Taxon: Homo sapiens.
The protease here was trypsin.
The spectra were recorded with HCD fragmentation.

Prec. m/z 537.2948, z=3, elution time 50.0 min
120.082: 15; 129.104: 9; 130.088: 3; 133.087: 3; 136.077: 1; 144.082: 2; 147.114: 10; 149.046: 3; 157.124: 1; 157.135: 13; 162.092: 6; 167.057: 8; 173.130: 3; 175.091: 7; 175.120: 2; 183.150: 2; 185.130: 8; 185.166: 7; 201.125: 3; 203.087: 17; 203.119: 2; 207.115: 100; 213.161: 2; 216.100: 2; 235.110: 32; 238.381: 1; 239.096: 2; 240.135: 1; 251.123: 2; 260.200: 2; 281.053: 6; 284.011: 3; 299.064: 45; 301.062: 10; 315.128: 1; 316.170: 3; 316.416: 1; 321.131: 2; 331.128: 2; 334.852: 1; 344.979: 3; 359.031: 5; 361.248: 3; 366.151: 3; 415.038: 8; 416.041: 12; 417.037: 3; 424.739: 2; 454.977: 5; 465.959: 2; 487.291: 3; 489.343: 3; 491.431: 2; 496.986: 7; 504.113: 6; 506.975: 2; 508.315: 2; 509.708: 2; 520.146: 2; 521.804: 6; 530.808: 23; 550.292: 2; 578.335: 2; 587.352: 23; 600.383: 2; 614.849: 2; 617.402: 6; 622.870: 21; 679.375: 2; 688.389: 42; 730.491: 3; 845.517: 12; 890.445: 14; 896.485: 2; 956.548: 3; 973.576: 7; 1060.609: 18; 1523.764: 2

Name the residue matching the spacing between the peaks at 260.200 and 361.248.
The gap is 101.048, which matches threonine (T), residue mass 101.048.

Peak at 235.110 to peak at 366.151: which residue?
Gap of 131.041 observed, consistent with residue mass 131.040 for methionine (M).

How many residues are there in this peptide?
Number of residues: 14.

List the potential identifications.
* SFMALSQDIQKTIK (0.99)

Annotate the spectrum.
a2 (207.115), y12++ (688.389), b2 (235.110), y9++ (530.808), y10++ (587.352), y11++ (622.870), y9 (1060.609), MA internal (203.087), immonium F (120.082), AL-CO internal (157.135), y7 (845.517), y1 (147.114), y1-H2O (129.104), AL internal (185.130), MA-CO internal (175.091), y8 (973.576), y5 (617.402), y9-H2O++ (521.804), y6 (730.491), y1-NH3 (130.088), LS internal (201.125), b3 (366.151), y8-NH3 (956.548), LS-CO internal (173.130), y3 (361.248), y8++ (487.291), MAL internal (316.170), y4 (489.343), SQD internal (331.128), y2 (260.200), y5-NH3 (600.383), SQ internal (216.100)

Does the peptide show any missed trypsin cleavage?
The sequence shows 1: after K11.

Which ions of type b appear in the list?
b2 and b3.

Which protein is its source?
Caprin-1 (CAPRIN1, Q14444), residues 115 to 128.

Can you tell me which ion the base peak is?
m/z 207.115 is due to a2, that is, the first 2 residues (SF), charge 1+, minus CO.